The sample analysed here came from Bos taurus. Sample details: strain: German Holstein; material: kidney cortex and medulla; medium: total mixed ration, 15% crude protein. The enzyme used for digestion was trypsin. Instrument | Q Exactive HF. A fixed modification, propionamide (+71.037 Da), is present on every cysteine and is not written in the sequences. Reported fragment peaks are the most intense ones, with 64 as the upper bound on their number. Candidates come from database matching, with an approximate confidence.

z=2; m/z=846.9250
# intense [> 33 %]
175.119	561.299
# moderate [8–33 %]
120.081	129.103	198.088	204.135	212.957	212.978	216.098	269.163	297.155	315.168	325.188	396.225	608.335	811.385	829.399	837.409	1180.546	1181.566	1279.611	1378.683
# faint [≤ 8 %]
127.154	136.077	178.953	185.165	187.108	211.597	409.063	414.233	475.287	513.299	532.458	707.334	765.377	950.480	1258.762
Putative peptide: GASVVVN(+0.98)DLGGDFTGVGK
ID confidence: 0.85
Modifications: deamidation on N7
Intensity explained: 43%
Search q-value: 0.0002
Source protein: Peroxisomal multifunctional enzyme type 2 (HSD17B4, A0AAA9TEQ9)
Protein's organism: Bos taurus
Neutral mass: 1691.835 Da
Stretches of unproven order: G1-S3, N7-D8, G10-D12, F13-V16, G17-K18
Labelled peaks:
- 120.081: immonium F
- 129.103: y1-H2O
- 187.108: y2-NH3
- 198.088: b3-H2O
- 204.135: y2
- 216.098: b3
- 297.155: b4-H2O
- 315.168: b4
- 396.225: b5-H2O
- 414.233: b5
- 513.299: b6
- 608.335: y6
- 837.409: y9
- 950.480: y10
- 1180.546: y12
- 1279.611: y13
- 1378.683: y14